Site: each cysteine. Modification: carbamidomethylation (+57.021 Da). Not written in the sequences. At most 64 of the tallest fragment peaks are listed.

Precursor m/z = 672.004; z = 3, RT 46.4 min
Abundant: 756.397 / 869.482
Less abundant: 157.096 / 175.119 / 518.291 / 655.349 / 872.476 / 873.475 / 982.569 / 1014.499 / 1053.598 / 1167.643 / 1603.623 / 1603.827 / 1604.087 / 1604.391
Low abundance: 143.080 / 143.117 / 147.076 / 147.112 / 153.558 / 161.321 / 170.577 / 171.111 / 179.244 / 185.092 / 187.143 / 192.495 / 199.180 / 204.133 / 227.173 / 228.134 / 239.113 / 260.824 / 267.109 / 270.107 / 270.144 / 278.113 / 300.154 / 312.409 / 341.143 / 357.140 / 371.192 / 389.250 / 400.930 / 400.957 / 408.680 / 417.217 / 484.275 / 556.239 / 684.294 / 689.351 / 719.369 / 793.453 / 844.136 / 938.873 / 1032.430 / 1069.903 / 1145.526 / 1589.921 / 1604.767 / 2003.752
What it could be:
- SPGDAQQYNAIITHETIR - 99%
Calculated monoisotopic mass: 2012.9916 Da | Cleavages seen: 13 of 17 | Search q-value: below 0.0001 | Source protein: Ubiquitin-conjugating enzyme E2 Z (G4V774) | Taxon: Schistosoma mansoni | Stretches of unproven order: S1-P2, G3-D4, A5-Q6, T16-I17
Annotation: 869.48 is y_7, 756.40 is y_6, 1053.60 is y_9, 655.35 is y_5, 1167.64 is y_10, 175.12 is y_1, 982.57 is y_8, 157.10 is a_2, 518.29 is y_4, 684.29 is b_7, 357.14 is b_4, 1145.53 is b_11, 389.25 is y_3, 556.24 is b_6, 278.11 is YN internal, 1032.43 is b_10, 199.18 is II-CO internal, 270.11 is PGD internal, 185.09 is b_2, 227.17 is II internal, 239.11 is TH internal, 341.14 is PGDA internal, 267.11 is HE internal

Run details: The sample was taken from Schistosoma mansoni. Experimental condition: material: esophageal fragment of adult worm; time: adult, 45 days after mouse infection. Proteins were cut into peptides with trypsin. Mass spectrometer: Q Exactive HF.